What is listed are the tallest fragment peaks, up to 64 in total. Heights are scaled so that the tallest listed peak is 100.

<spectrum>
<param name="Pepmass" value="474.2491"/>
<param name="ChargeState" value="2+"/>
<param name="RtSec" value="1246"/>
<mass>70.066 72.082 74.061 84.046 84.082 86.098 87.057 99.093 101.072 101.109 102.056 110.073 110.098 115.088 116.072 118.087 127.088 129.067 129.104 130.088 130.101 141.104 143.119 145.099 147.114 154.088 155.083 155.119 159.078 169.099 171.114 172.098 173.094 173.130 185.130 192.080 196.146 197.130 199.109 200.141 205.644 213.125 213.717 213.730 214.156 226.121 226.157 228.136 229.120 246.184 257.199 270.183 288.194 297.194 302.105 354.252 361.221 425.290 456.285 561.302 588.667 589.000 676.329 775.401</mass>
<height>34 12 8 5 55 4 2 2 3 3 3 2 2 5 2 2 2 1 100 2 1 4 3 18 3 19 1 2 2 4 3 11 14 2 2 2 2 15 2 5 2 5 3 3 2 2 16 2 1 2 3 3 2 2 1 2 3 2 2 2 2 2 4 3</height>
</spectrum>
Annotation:
y1 +V: 118.087
y2 +K: 246.184
y5 +NNS: 561.302
y6 +D: 676.329
y7 +V: 775.401
b2 +TA: 173.094
b2-18: 155.083
a1: 74.061
a2: 145.099
imm V: 72.082
imm K-17: 84.082
imm N: 87.057
imm K: 101.109
Proposed peptides:
1) TAVDNNSKV 99%
Modified residues: none
Formula: C38H66N12O16
Matched intensity: 29%
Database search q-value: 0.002
Protein's organism: Homo sapiens
Observed mass: 946.484 Da
Residues the ladder does not order: T1-A2, N5-S7

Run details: The sample originates from Homo sapiens. Conditions of this sample: strain: HAP1; material: cultured cells; extract: HLA class I immunopeptides (W6/32 immunoprecipitation). A protease was not used on the sample before the peptides were measured. Fragment spectra were generated by HCD and measured on Q Exactive HF.